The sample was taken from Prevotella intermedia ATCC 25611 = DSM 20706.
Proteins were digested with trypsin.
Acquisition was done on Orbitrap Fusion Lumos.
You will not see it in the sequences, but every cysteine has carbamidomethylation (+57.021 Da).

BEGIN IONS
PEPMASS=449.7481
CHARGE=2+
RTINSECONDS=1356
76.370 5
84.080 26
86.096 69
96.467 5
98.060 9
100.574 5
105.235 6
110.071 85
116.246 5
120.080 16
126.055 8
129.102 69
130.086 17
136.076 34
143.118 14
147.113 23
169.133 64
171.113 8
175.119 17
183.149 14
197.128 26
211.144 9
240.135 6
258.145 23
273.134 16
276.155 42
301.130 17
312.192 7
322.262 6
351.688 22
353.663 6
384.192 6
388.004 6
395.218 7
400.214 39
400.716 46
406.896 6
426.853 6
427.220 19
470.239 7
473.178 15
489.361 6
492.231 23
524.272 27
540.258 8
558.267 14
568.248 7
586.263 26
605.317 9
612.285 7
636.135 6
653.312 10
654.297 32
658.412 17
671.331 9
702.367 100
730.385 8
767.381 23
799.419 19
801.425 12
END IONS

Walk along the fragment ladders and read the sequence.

The precursor appears at m/z 449.7481 with charge 2+; its neutral mass is 897.482 Da.

The y ladder begins at 19.018 (water plus a proton) and is read from the C-terminus:
y1 147.113: +128.095 = K
y2 276.155: +129.042 = E
y4 492.231: +216.076 = perhaps D + T, or E + S (order unknown)
y5 605.317: +113.086 = L/I
y6 702.367: +97.050 = P
y7 799.419: +97.052 = P
Interval from the last y ion to the full peptide (MH+): 99.07 = V

Partial sequence: VPPL<gap 216.076>EK. Read L as L or I.

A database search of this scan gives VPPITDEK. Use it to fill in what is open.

216.076 Da is TD, whose residues add up to 216.075.
Peptide mass: 897.481 Da (calculated).

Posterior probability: 99%
Marked peaks:
y6	702.367
y1-18	129.102
imm L/I	86.096
a2	169.133
y2	276.155
y7^2	400.214
internal PPITD	524.272
imm K-17	84.080
b2	197.128
y4	492.231
y2-18	258.145
y1	147.113
y6^2	351.688
internal PITD	427.220
y7	799.419
y1-17	130.086
internal PPITDE	653.312
y5	605.317
internal PIT	312.192